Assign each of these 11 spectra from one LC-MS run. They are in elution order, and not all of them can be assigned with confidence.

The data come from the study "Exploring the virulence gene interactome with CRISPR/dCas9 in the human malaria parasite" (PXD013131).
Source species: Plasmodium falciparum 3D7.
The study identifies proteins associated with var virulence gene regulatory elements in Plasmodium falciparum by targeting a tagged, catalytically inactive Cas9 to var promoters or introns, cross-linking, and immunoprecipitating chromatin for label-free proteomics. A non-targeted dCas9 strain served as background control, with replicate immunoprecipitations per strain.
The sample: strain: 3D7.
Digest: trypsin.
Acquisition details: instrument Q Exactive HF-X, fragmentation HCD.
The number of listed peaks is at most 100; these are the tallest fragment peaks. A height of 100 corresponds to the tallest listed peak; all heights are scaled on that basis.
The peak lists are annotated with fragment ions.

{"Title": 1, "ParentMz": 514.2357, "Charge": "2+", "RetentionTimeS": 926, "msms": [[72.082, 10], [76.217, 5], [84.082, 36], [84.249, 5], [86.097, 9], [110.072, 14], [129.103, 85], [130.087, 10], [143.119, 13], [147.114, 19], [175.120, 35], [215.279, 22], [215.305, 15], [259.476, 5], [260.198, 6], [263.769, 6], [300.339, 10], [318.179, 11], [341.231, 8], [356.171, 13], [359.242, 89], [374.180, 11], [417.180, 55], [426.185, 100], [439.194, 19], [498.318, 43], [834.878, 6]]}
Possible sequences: unassigned

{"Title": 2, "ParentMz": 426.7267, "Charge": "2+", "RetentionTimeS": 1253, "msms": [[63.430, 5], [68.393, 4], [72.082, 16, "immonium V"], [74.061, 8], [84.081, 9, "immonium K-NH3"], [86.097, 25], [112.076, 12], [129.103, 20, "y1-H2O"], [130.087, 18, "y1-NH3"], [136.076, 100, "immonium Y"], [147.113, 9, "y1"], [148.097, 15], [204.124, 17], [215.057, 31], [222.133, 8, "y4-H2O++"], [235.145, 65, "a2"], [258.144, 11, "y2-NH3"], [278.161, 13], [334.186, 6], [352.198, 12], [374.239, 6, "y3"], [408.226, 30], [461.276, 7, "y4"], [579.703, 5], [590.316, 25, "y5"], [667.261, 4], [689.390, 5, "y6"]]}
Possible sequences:
* YVESVQK: 0.95
Theoretical neutral mass: 851.4389 Da; Intensity explained: 62%; Backbone bonds with an ion: 5 of 6; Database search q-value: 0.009; From protein: RNA-binding protein musashi, putative (PF3D7_0916700, Q8I2Y5); Protein positions: 190-196; Species: Plasmodium falciparum

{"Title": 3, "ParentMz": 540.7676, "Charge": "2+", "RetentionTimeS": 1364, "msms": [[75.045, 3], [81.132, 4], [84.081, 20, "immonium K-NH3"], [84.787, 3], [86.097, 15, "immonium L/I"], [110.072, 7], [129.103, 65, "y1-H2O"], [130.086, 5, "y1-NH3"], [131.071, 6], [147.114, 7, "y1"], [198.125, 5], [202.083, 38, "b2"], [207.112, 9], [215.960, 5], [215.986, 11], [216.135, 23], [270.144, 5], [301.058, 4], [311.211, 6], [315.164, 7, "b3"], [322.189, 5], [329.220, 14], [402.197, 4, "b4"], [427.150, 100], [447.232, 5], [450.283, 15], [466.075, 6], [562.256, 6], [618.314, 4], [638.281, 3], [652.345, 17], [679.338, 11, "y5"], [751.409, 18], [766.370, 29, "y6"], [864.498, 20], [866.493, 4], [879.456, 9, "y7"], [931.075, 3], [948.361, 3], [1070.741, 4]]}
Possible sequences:
* SNLSMMNRK: 0.70

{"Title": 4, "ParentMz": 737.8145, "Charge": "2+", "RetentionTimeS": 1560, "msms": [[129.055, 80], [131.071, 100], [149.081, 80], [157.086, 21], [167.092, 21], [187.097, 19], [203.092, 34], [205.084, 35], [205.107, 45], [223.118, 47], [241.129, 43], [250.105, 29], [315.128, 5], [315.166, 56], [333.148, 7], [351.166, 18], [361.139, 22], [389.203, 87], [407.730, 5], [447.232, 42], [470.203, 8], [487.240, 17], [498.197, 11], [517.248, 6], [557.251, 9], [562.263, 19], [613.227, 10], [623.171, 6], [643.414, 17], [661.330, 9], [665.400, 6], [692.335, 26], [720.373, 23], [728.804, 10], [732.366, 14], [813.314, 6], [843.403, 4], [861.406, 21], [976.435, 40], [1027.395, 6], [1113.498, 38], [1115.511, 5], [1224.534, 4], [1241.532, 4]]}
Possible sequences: no confident match

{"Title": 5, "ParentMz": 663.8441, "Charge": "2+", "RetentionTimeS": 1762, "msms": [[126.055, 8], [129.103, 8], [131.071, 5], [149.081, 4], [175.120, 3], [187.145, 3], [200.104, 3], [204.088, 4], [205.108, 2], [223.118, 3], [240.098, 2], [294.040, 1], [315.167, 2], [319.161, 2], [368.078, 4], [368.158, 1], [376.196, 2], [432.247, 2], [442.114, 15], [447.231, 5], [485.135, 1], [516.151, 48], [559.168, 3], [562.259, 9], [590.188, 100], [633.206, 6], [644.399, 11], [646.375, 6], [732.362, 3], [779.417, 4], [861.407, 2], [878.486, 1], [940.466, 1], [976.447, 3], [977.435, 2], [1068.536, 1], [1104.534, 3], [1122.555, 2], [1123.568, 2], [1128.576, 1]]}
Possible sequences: no confident match

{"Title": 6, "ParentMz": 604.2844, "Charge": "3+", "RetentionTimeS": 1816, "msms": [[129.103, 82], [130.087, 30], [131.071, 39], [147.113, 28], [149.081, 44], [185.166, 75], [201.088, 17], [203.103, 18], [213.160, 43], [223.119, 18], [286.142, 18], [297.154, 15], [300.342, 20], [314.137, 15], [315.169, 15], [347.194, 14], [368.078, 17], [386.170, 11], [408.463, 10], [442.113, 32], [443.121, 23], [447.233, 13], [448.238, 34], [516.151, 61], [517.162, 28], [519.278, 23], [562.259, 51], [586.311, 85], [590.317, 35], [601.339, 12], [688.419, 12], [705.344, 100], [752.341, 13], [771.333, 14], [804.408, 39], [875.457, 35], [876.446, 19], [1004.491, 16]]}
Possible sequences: none found

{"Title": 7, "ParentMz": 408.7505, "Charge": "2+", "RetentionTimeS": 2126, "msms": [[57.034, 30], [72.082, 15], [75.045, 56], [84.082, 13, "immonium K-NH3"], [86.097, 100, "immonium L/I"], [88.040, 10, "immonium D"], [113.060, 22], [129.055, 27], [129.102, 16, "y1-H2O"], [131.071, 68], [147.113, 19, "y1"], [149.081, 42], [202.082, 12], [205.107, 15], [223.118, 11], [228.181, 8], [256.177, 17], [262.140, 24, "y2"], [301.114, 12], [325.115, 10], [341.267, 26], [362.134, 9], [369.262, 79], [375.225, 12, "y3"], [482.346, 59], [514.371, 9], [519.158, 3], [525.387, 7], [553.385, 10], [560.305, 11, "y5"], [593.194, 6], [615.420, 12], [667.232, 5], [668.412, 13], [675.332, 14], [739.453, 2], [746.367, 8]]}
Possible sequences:
* KKANIDK: 0.60

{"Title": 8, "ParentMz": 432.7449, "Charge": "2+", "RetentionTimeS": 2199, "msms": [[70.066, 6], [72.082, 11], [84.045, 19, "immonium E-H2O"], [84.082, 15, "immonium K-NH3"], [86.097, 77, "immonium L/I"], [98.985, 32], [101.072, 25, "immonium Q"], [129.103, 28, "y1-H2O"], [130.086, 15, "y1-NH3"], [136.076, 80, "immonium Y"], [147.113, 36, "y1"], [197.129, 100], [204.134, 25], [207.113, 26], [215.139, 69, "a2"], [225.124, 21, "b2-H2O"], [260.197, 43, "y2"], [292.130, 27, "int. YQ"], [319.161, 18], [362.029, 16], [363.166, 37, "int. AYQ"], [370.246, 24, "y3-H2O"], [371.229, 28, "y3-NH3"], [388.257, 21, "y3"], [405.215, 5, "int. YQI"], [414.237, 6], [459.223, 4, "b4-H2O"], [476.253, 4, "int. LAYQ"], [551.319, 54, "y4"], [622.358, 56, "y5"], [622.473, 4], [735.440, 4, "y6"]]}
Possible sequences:
* ELAYQIK: 0.98
Theoretical neutral mass: 863.4753 Da; Intensity explained: 74%; Backbone bonds with an ion: 6 of 6; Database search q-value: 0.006; From protein: RNA helicase (PF3D7_0209800, Q9TY94); Protein positions: 154-160; Species: Plasmodium falciparum

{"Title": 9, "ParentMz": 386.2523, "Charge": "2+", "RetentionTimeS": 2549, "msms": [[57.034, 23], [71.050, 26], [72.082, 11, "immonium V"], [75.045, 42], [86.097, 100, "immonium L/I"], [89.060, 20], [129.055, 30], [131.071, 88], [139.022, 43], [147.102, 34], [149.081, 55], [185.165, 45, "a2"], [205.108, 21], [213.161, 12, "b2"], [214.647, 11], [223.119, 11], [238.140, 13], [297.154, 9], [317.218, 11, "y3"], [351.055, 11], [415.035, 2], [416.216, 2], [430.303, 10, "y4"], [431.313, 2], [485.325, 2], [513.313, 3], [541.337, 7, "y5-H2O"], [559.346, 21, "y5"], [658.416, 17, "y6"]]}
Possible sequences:
* IVEIGLK: 0.80

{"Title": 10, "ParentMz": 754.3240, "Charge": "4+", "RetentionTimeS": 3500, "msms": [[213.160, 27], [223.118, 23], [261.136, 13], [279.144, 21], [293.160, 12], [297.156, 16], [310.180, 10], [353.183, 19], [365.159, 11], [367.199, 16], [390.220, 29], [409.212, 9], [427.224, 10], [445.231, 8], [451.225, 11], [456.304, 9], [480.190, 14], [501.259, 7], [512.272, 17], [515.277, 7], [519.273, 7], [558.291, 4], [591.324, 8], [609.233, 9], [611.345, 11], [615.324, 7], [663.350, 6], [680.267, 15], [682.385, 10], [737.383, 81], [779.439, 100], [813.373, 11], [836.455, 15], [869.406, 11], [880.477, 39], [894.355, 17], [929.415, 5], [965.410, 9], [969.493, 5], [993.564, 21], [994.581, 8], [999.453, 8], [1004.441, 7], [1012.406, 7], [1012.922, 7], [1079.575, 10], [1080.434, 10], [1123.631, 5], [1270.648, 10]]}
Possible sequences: no peptide assigned

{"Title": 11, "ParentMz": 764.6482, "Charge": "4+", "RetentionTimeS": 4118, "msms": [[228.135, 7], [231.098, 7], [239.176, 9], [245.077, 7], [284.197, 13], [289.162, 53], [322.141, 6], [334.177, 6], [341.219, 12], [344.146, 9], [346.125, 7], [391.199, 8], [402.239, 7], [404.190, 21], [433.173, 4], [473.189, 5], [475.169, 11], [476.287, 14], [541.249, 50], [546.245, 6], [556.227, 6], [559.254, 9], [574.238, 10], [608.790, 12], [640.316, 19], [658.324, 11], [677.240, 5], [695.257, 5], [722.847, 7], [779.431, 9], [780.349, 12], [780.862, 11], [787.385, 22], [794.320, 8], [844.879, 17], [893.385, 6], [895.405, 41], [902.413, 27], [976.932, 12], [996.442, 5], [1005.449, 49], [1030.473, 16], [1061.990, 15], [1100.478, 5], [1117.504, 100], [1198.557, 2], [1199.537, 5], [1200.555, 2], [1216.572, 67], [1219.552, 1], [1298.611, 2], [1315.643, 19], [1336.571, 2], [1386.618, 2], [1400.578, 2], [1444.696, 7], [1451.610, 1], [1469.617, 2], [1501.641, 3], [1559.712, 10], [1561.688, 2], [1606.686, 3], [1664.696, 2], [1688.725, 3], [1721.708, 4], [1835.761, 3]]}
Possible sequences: no peptide assigned
Several fragments fit a peptide of similar m/z: GILGYTEDEVVSQDFVHDNR, 3+, precursor 765.03. Ions: 284.197 [b3] | 289.162 [y2] | 341.219 [b4] | 404.190 [y3] | 541.249 [y4] | 640.316 [y5] | 787.385 [y6] | 902.413 [y7] | 1030.473 [y8] | 1117.504 [y9] | 1216.572 [y10] | 1315.643 [y11] | 1559.712 [y13]